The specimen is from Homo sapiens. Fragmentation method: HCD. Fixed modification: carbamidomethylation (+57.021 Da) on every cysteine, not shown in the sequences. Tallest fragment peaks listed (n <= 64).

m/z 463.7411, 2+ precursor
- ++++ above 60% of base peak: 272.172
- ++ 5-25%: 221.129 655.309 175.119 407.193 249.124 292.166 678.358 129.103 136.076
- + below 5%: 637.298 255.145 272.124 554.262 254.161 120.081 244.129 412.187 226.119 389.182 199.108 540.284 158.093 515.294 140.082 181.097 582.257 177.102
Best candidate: TFYKDPR (confidence 98%)
PTMs: none; Theoretical neutral mass: 925.4658 Da; Precursor error: +2.0 ppm; Backbone bonds with an ion: 5 of 6; Protein: Alsin (ALS2, Q96Q42); Protein positions: 1037-1043; Taxon: Homo sapiens
Peak assignments:
m/z 175.119: y1 +R
m/z 272.172: y2 +P
m/z 515.294: y4 +KD
m/z 678.358: y5 +Y
m/z 249.124: b2 +TF
m/z 412.187: b3 +Y
m/z 540.284: b4 +K
m/z 655.309: b5 +D
m/z 158.093: y1-NH3
m/z 254.161: y2-H2O
m/z 255.145: y2-NH3
m/z 637.298: b5-H2O
m/z 221.129: a2
m/z 244.129: KD internal
m/z 292.166: YK internal
m/z 407.193: YKD internal
m/z 554.262: FYKD internal
m/z 120.081: immonium F
m/z 136.076: immonium Y